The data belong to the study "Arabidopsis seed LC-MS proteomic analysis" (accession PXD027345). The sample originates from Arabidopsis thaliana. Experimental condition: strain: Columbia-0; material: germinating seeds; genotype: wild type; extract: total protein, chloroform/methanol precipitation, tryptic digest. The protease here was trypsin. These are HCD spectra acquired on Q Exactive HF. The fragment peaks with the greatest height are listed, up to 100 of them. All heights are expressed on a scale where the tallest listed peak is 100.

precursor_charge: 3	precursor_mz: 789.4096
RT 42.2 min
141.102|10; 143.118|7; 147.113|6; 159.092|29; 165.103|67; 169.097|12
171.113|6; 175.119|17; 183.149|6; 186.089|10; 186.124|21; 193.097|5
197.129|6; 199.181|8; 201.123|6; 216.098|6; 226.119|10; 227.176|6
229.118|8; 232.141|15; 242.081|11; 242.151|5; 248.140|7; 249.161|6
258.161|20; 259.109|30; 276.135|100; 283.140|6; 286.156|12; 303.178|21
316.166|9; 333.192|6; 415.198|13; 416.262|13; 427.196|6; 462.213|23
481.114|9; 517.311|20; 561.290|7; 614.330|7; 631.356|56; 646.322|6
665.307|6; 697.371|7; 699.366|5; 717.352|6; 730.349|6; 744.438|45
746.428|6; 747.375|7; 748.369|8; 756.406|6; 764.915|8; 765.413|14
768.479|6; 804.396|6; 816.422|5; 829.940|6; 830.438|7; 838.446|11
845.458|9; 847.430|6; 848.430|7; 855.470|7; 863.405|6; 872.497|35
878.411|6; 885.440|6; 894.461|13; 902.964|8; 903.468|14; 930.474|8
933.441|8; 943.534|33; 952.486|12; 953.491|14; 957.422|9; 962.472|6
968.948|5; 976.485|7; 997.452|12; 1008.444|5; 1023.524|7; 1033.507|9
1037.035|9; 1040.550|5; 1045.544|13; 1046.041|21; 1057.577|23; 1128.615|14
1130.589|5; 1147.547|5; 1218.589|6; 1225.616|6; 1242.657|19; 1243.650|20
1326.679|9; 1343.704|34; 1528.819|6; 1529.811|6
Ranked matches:
  FQWVEFK[Carboxymethyl]TNANAQINTLAGR | leaning
Measured neutral mass: 2365.207 Da
Identified fragments: 159.09 = imm. W; 175.12 = y(1); 186.09 = NA internal; 201.12 = VE-CO internal; 216.10 = TN internal; 229.12 = VE internal; 232.14 = y(2); 242.15 = QI internal; 248.14 = a(2); 258.16 = WV-CO internal; 259.11 = b(2)-NH3; 276.14 = b(2); 286.16 = WV internal; 303.18 = y(3); 415.20 = WVE internal; 416.26 = y(4); 462.21 = b(3); 517.31 = y(5); 614.33 = y(6)-NH3; 631.36 = y(6); 744.44 = y(7); 756.41 = y(14)-H2O++; 765.41 = y(14)++; 829.94 = y(15)-H2O++; 830.44 = y(15)-H2O++ M+1; 855.47 = y(8)-NH3; 872.50 = y(8); 894.46 = y(16)-H2O++; 903.47 = y(16)++; 943.53 = y(9); 1037.04 = y(18)-H2O++; 1040.55 = y(10)-NH3; 1046.04 = y(18)++; 1057.58 = y(10); 1128.62 = y(11); 1242.66 = y(12); 1243.65 = y(12) M+1; 1326.68 = y(13)-NH3; 1343.70 = y(13); 1529.81 = y(14)